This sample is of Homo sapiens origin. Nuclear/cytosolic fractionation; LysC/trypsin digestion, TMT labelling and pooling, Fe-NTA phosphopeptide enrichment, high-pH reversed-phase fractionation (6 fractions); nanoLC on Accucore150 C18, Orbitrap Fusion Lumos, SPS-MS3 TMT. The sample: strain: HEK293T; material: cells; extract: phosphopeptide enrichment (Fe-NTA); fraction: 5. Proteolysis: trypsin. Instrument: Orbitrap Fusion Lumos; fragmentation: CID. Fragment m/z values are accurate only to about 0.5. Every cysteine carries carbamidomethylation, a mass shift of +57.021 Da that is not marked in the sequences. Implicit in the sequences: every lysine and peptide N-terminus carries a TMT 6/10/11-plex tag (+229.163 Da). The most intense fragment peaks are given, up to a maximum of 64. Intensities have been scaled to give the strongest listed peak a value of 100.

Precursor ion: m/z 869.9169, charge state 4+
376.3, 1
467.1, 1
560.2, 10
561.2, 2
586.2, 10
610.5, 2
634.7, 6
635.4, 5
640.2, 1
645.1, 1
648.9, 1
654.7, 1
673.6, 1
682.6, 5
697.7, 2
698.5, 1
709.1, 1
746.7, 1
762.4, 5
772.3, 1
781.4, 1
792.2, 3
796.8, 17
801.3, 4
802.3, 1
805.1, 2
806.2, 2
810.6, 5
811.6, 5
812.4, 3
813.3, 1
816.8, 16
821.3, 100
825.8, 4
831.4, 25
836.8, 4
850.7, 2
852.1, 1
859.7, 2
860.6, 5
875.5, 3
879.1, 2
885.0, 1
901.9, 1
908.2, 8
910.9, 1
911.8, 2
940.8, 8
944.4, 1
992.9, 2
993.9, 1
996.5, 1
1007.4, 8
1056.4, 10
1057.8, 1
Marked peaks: b12-H3PO4^2 (831.4); b11^2 (796.8); y19-H3PO4^3 (816.8); y7-H3PO4^2 or y6^2 (586.2); b16-H3PO4^2 (1056.4); y3 or b6^2 (560.2); b9^2 (682.6); y10-H3PO4^2 (762.4); b14^2 (992.9)
Best candidate: DKTESVTSGPMS[Phospho]PEGS[Phospho]PSKS[Phospho]PSK
Confidence in the match: about even
Other candidates: DKTESVTSGPMS[Phospho]PEGS[Phospho]PSKSPS[Phospho]K (less likely); DKTESVTS[Phospho]GPMSPEGS[Phospho]PSKS[Phospho]PSK (less likely); DKTESVTSGPMS[Phospho]PEGS[Phospho]PS[Phospho]KSPSK (less likely)
Localization is not certain.